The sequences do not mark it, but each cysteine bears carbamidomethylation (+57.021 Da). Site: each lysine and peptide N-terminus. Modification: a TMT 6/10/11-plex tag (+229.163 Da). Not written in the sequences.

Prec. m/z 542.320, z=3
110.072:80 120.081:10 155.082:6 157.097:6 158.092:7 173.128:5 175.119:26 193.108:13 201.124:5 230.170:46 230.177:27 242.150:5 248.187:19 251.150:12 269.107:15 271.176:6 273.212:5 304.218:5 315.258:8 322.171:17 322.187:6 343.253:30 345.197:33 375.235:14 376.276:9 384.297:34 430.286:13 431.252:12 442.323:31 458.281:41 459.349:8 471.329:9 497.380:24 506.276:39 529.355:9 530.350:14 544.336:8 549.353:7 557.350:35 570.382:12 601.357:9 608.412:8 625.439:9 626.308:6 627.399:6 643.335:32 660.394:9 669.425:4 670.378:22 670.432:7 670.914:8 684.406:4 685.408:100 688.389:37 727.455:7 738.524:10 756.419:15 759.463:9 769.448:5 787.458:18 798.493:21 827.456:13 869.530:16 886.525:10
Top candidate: IVQDLALHMSLR (99%)
PTMs: only the fixed ones
Elemental formula: C69[13C]4H126N19[15N]O19S
Monoisotopic mass: 1623.9333 Da
Intensity explained: 51%
Cleavages seen: 10 of 11
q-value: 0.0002
Protein match: Replication factor C subunit 1 (RFC1, P35251)
Position in protein: 975-986
Organism: Homo sapiens
Precursor neutral mass: 1623.938 Da
Fragment matches:
110.072 80 imm H
120.081 10 ?
155.082 6 ?
157.097 6 ?
158.092 7 y(1)-NH3
173.128 5 int SL-CO
175.119 26 y(1)
193.108 13 ?
201.124 5 int SL
230.170 46 cleaved tag
230.177 27 ?
242.150 5 ?
248.187 19 ?
251.150 12 int LH
269.107 15 int HM
271.176 6 y(2)-NH3
273.212 5 ?
304.218 5 ?
315.258 8 a(1)
322.171 17 y(5)++
322.187 6 int ALH
343.253 30 b(1)
345.197 33 ?
375.235 14 y(3)
376.276 9 ?
384.297 34 ?
430.286 13 ?
431.252 12 ?
442.323 31 b(2)
458.281 41 ?
459.349 8 ?
471.329 9 ?
497.380 24 ?
506.276 39 y(4)
529.355 9 ?
530.350 14 ?
544.336 8 ?
549.353 7 ?
557.350 35 ?
570.382 12 b(3)
601.357 9 ?
608.412 8 ?
625.439 9 ?
626.308 6 y(5)-NH3
627.399 6 ?
643.335 32 y(5)
660.394 9 ?
669.425 4 ?
670.378 22 ?
670.432 7 ?
670.914 8 ?
684.406 4 ?
685.408 100 b(4)
688.389 37 ?
727.455 7 ?
738.524 10 ?
756.419 15 y(6)
759.463 9 ?
769.448 5 ?
787.458 18 ?
798.493 21 b(5)
827.456 13 y(7)
869.530 16 b(6)
886.525 10 ?

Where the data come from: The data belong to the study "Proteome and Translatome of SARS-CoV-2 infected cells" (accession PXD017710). Sample source (organism): Homo sapiens. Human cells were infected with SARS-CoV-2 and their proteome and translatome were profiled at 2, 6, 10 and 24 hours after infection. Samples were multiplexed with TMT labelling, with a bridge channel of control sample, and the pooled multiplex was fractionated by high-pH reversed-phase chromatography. Sample details: run type: fraction series; material: cells; fraction: 8. Protein cleavage by trypsin. Mass spectrometer Q Exactive HF, fragmentation HCD.